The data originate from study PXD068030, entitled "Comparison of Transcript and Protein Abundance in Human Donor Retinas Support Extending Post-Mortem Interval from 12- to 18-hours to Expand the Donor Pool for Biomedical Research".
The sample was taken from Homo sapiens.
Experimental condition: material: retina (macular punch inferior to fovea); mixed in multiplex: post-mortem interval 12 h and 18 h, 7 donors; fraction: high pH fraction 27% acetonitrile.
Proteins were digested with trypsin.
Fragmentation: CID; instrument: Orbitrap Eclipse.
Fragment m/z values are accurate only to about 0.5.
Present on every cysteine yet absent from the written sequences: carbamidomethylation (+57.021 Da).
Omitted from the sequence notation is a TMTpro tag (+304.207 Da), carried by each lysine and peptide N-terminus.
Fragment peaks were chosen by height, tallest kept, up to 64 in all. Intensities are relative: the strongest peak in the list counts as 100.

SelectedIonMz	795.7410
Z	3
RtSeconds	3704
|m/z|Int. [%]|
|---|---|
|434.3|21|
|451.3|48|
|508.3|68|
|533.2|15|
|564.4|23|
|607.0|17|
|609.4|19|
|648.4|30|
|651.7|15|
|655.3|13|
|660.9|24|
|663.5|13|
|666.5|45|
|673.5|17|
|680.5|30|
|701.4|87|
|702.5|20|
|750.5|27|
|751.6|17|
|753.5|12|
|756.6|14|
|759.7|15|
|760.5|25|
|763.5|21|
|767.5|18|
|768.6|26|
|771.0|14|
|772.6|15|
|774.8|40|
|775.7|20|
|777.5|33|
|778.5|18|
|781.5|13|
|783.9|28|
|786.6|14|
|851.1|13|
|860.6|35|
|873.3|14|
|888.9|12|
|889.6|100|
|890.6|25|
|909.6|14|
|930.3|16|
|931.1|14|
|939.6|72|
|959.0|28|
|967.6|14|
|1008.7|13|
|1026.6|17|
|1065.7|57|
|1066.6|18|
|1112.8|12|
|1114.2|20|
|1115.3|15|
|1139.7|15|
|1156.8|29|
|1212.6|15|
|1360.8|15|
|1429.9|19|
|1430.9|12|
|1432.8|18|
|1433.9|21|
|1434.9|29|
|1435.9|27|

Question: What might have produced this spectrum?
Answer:
1) VVYENGVFM(+15.99)CAEGTGK | very strong, 99%

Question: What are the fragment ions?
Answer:
- y1 +K, 451.3
- y2 +G, 508.3
- y3 +T, 609.4
- y7, 1026.6
- y9++ +FM(+15.99), 660.9
- b5, 909.6
- b7 +GV, 1065.7
- b8 +F, 1212.6
- b8++, 607.0
- b9++ +M(+15.99), 680.5
- b10++ +C, 760.5
- b13++ +AEG, 888.9
- b14++ +T, 939.6
- y10-H2O++, 701.4
- b15-H2O++, 959.0
- a4, 767.5
- b3-H2O or y4-H2O, 648.4
- y4 or b3, 666.5
- b4-H2O or y5-H2O, 777.5
- y13++ or b12++, 860.6
- b7 M+1, 1066.6

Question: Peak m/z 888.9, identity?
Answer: Ion: b13++. m/z: 888.9. Corresponds to the first 13 residues (VVYENGVFMCAEG), charge 2+.